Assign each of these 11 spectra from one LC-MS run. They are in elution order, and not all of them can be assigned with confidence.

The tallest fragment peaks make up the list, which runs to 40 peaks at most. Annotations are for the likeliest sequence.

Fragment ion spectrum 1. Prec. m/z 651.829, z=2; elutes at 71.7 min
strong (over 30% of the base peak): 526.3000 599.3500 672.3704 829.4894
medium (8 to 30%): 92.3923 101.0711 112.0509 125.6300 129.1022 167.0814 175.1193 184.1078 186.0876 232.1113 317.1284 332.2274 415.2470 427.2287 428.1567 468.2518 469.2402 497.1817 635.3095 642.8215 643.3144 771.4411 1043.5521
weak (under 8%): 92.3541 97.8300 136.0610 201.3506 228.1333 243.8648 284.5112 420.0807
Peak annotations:
332.2274 → y2 +K[Carbamidomethyl]K
672.3704 → y5 +PEN
771.4411 → y6 +V
1043.5521 → y9 +GQS
317.1284 → b3 +QMG
129.1022 → y1-H2O
428.1567 → b4-NH3
101.0711 → a1
232.1113 → a2
642.8215 → p-H2O++
643.3144 → p-NH3++
Best candidate: QMGQSVPENK[Carbamidomethyl]K [65%]; else QMGQSVPE[Carbamidomethyl]NKK [10%]; else none of these [25%]

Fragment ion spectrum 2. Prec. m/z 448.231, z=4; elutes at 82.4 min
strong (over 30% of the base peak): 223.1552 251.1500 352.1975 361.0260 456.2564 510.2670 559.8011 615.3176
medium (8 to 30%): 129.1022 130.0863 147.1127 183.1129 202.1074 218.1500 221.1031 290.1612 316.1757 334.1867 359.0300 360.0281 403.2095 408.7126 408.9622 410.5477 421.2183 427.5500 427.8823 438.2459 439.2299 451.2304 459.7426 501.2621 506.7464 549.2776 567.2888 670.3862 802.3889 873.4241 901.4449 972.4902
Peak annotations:
147.1127 → y1 +K
218.1500 → y2 +A
670.3862 → y6
451.2304 → y11+++
251.1500 → b2 +HL
352.1975 → b3 +T
439.2299 → b4 +S
567.2888 → b5 +Q
129.1022 → y1-H2O
130.0863 → y1-NH3
334.1867 → b3-H2O
421.2183 → b4-H2O
549.2776 → b5-H2O
223.1552 → a2
Best candidate: HLTSQVEH[Carbamidomethyl]MPLNQAK [40%]; else HLTSQVEHM[Carbamidomethyl]PLNQAK [20%]; else HLTSQVE[Carbamidomethyl]HMPLNQAK [15%]; else none of these [25%]

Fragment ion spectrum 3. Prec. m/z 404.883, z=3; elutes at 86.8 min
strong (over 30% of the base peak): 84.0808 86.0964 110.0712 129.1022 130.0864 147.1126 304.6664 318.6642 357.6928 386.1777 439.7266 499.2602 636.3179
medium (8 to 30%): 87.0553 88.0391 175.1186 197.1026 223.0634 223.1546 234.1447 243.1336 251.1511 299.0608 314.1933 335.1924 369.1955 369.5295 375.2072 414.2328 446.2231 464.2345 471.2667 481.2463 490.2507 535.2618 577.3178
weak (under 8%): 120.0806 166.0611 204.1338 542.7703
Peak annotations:
147.1126 → y1 +K
234.1447 → y2 +S
335.1924 → y3 +T
464.2345 → y4 +E
577.3178 → y5 +L
357.6928 → y6++ +H
414.2328 → y7++ +I
386.1777 → b3 +[Carbamidomethyl]-GRD
499.2602 → b4 +I
636.3179 → b5 +H
318.6642 → b5++
375.2072 → b6++ +L
439.7266 → b7++ +E
490.2507 → b8++ +T
129.1022 → y1-H2O
130.0864 → y1-NH3
446.2231 → y4-H2O
481.2463 → b4-H2O
87.0553 → a1
471.2667 → a4
223.1546 → IH-CO internal
243.1336 → LE internal
251.1511 → IH internal
84.0808 → imm. K-NH3
86.0964 → imm. L/I
88.0391 → imm. D
110.0712 → imm. H
Best candidate: [Carbamidomethyl]-GRDIHLETSK [50%]; else GRD[Carbamidomethyl]IHLETSK [25%]; else none of these [25%]

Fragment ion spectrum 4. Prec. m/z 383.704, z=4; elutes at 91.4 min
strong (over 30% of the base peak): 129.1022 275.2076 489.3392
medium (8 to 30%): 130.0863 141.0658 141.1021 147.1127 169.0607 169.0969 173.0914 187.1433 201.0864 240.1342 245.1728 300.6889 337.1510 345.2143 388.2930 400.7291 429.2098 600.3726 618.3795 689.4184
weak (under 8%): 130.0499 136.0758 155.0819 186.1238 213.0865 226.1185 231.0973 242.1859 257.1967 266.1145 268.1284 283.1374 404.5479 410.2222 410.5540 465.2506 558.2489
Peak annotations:
147.1127 → y1 +K
275.2076 → y2 +K
388.2930 → y3 +I
489.3392 → y4 +T
245.1728 → y4++
618.3795 → y5 +E
689.4184 → y6 +A
345.2143 → y6++
129.1022 → y1-H2O
130.0863 → y1-NH3
257.1967 → y2-H2O
600.3726 → y5-H2O
300.6889 → y5-H2O++
400.7291 → y7-H2O++
465.2506 → y8-H2O++
169.0607 → b2-H2O
268.1284 → b3-H2O
173.0914 → EA-CO internal
201.0864 → EA internal
213.0865 → ET-H2O internal
231.0973 → ET internal
242.1859 → IK internal
429.2098 → NK[Carbamidomethyl]E internal
558.2489 → NK[Carbamidomethyl]EE internal
Best candidate: EGVNK[Carbamidomethyl]EEAETIKK [20%]; else EGVNKEE[Carbamidomethyl]AETIKK [15%]; else EGVNKE[Carbamidomethyl]EAETIKK [15%]; else [Carbamidomethyl]-EGVNKEEAETIKK [15%]; else none of these [35%]

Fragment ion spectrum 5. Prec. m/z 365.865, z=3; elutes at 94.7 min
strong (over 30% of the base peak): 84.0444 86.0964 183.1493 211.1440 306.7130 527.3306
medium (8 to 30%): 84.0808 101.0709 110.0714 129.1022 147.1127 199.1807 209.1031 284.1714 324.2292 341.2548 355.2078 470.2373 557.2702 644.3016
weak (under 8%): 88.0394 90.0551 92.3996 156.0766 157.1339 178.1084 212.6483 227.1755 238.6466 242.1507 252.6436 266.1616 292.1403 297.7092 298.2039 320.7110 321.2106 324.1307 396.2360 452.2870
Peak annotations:
147.1127 → y1 +K
284.1714 → y2 +H
355.2078 → y3 +A
178.1084 → y3++
470.2373 → y4 +D
557.2702 → y5 +S
644.3016 → y6 +S
211.1440 → b2 +PL
324.2292 → b3 +I
452.2870 → b4 +Q
129.1022 → y1-H2O
266.1616 → y2-H2O
183.1493 → a2
199.1807 → LI-CO internal
209.1031 → AH internal
227.1755 → LI internal
242.1507 → IQ internal
324.1307 → DAH internal
84.0444 → imm. Q-NH3
84.0808 → imm. K-NH3
86.0964 → imm. L/I
88.0394 → imm. D
101.0709 → imm. Q
110.0714 → imm. H
Best candidate: PLIQSSDAHK [50%]; else PLLQSSDAHK [50%]

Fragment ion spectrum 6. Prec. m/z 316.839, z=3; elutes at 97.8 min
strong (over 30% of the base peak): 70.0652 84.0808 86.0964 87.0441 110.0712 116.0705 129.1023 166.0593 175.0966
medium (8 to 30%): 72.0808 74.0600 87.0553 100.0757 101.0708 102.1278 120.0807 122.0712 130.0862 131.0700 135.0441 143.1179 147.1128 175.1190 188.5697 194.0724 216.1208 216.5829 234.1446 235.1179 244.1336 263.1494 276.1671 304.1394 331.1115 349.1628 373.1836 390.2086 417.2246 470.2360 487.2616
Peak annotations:
175.1190 → y1 +R
276.1671 → y2 +T
390.2086 → y3 +N
487.2616 → y4 +P
244.1336 → y4++
349.1628 → b3 +[Carbamidomethyl]-GPH
373.1836 → y3-NH3
470.2360 → y4-NH3
87.0553 → a1
70.0652 → imm. P
74.0600 → imm. T
86.0964 → imm. L/I
110.0712 → imm. H
Best candidate: [Carbamidomethyl]-GPHLPNTR [40%]; else GPH[Carbamidomethyl]LPNTR [30%]; else none of these [30%]

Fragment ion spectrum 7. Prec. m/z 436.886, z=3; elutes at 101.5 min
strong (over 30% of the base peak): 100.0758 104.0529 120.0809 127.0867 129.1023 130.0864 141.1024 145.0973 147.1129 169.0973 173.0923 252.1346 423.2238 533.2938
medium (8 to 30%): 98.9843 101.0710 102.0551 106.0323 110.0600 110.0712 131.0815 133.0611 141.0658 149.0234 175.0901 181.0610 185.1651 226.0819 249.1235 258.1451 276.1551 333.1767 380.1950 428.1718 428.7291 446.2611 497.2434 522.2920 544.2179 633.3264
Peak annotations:
147.1129 → y1 +K
276.1551 → y2 +E
423.2238 → y3 +F
522.2920 → y4 +V
129.1023 → y1-H2O
130.0864 → y1-NH3
258.1451 → y2-H2O
633.3264 → y5-NH3
131.0815 → a1
101.0710 → imm. Q
102.0551 → imm. E
120.0809 → imm. F
Best candidate: [Carbamidomethyl]-TKEENQVFEK [25%]; else none of these [75%]

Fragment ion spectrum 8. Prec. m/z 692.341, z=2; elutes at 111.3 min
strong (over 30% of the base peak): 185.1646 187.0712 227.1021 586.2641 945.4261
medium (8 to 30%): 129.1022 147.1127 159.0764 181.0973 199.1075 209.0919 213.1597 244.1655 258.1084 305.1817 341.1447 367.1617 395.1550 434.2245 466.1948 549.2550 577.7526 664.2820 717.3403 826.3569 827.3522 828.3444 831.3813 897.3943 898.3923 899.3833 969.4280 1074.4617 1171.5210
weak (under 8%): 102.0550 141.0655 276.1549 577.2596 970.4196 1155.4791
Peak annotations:
147.1127 → y1 +K
276.1549 → y2 +Q[Deamidated]
717.3403 → y6
831.3813 → y8 +GG
945.4261 → y9 +N
1074.4617 → y10 +E
1171.5210 → y11 +P
586.2641 → y11++
213.1597 → b2 +LV
129.1022 → y1-H2O
577.2596 → y11-H2O++
577.7526 → y11-NH3++
185.1646 → a2
341.1447 → PEN internal
102.0550 → imm. E
Best candidate: LVPENGGPTNEQ[Deamidated]K [90%]; else LVPENGGPTN[Deamidated]EQK [10%]

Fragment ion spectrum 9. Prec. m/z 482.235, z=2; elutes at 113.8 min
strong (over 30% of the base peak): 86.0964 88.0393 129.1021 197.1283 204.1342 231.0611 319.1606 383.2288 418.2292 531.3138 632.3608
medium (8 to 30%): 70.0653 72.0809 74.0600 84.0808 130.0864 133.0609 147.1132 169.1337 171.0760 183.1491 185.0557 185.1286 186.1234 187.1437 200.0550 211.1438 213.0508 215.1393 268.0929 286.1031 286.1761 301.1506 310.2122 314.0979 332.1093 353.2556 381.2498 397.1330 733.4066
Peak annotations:
147.1132 → y1 +K
204.1342 → y2 +G
319.1606 → y3 +D
418.2292 → y4 +V
531.3138 → y5 +I
632.3608 → y6 +T
733.4066 → y7 +T
231.0611 → b2 +DN[Deamidated]
332.1093 → b3 +T
129.1021 → y1-H2O
130.0864 → y1-NH3
186.1234 → y2-H2O
301.1506 → y3-H2O
213.0508 → b2-H2O
314.0979 → b3-H2O
88.0393 → a1
187.1437 → TI-CO internal
197.1283 → TI-H2O internal
215.1393 → TI internal
72.0809 → imm. V
74.0600 → imm. T
84.0808 → imm. K-NH3
86.0964 → imm. L/I
Best candidate: DN[Deamidated]TTIVDGK [98%]

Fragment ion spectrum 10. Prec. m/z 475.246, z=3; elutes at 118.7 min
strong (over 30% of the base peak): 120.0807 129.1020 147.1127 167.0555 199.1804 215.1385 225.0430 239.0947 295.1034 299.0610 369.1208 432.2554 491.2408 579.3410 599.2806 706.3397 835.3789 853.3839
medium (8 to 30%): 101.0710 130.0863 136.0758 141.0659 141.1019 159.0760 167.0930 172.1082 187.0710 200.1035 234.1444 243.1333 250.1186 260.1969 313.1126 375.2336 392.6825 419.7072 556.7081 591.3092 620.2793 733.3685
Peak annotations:
147.1127 → y1 +K
853.3839 → y6
491.2408 → y7++ +K
599.2806 → y9++ +TD
129.1020 → y1-H2O
130.0863 → y1-NH3
835.3789 → y6-H2O
199.1804 → a2
136.0758 → imm. Y
Best candidate: IITDKGEYYH[Carbamidomethyl]K [25%]; else IITDKGE[Carbamidomethyl]YYHK [10%]; else none of these [65%]

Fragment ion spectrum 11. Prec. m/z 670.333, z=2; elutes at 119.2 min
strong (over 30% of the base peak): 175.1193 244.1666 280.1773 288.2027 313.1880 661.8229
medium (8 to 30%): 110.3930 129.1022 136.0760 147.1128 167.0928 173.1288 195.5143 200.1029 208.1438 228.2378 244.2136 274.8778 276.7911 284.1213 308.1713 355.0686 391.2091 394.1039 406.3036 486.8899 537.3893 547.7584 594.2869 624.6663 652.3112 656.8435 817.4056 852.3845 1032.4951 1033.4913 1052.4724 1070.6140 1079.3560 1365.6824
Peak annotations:
175.1193 → y1 +R
288.2027 → y2 +I
817.4056 → y7
1032.4951 → y9 +TN
308.1713 → b2 +H[Carbamidomethyl]L
652.3112 → b5 +TNE
852.3845 → b7 +EA
1052.4724 → b9 +AE
391.2091 → b3-H2O
167.0928 → a1
280.1773 → a2
661.8229 → p-NH3++
Best candidate: H[Carbamidomethyl]LTNEEAAEIR [40%]; else [Carbamidomethyl]-HLTNEEAAEIR [20%]; else none of these [40%]

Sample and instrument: Conditions of this sample: organism: Helicobacter pylori. Protease used: trypsin.